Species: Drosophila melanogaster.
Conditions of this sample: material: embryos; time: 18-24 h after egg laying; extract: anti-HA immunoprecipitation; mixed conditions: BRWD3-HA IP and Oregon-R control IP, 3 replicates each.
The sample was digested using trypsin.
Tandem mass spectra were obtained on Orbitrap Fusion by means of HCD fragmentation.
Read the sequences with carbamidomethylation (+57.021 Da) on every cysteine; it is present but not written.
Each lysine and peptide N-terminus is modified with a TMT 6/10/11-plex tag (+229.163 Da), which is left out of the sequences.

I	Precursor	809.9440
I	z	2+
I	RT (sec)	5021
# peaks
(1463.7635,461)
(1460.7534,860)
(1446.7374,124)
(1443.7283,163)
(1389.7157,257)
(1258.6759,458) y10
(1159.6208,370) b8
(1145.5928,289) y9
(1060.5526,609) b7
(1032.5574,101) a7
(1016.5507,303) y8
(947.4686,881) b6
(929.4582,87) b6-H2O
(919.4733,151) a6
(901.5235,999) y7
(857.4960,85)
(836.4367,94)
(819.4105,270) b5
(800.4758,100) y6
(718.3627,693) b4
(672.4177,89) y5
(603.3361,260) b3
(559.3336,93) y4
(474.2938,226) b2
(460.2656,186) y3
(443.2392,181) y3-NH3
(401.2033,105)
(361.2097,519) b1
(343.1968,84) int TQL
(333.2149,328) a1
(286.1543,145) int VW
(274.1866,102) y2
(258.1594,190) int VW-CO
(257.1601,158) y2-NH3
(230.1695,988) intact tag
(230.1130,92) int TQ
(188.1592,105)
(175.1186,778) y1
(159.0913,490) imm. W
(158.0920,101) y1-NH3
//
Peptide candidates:
1) MLEDTQLVWVR (0.99)
PTMs: only the fixed ones | Elemental formula: C70[13C]4H120N17[15N]O20S | Calculated monoisotopic mass: 1617.8752 Da | Error: -1.1 ppm | Protein's organism: Drosophila melanogaster | Neutral mass: 1617.873 Da | Order not fixed by the main ion series: none